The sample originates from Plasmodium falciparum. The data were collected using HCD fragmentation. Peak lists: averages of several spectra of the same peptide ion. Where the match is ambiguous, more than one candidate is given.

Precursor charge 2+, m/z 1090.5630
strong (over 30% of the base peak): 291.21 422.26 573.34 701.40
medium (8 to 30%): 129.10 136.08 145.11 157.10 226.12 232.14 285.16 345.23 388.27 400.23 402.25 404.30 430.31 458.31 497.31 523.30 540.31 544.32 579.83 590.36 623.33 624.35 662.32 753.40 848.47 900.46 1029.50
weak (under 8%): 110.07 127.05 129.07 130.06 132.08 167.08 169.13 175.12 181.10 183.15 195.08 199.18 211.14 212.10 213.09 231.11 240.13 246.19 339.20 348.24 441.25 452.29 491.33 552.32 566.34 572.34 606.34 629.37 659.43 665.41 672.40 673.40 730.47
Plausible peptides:
1. [iTRAQ4plex]-SLIDQFFGVEFETTMK[iTRAQ4plex] (confidence 99%)
Formula: C95[13C]6H154N20[15N]2O29S | Explained intensity: 54% | Bond coverage: 13 of 15
Matched peaks: y1 (291.21) | y2 (422.26) | y3 (523.30) | y4 (624.35) | y5 (753.40) | y6 (900.46) | y7 (1029.50) | b1 (232.14) | b2 (345.23) | b3 (458.31) | b4 (573.34) | b5 (701.40) | b6 (848.47) | y4-H2O (606.34) | a3 (430.31) | a5 (673.40) | int(GV-CO) (129.10) | int(GV) (157.10) | whole tag (145.11)